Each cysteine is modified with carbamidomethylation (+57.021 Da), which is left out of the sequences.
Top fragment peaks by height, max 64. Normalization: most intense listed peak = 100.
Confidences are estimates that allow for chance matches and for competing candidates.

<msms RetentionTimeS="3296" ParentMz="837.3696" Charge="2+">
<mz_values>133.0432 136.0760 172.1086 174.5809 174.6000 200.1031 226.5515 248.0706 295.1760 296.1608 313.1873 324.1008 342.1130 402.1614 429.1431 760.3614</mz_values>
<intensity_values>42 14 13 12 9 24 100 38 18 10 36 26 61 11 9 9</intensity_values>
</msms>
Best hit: QAILSETGGGETTSCY (confidence 90%)
PTMs: only the fixed ones
Molecular formula: C68H108N18O29S
Explained intensity: 67%
Cleavages seen: 4 of 15
Termini: one end was not made by the enzyme
Order taken from the database: Q1-A2, L4-T13, C15-Y16
Annotated peaks: 342.1130 [y2], 133.0432 [immonium C(cam)], 248.0706 [internal-SC], 313.1873 [b3], 324.1008 [y2-H2O], 200.1031 [b2], 295.1760 [b3-H2O], 136.0760 [immonium Y], 172.1086 [a2], 296.1608 [b3-NH3], 429.1431 [y3]

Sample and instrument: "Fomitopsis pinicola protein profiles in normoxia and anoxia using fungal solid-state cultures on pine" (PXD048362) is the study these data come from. Species sampled: Fomitopsis pinicola. The proteins had been digested by trypsin. Note that the instrument was Orbitrap Exploris 480.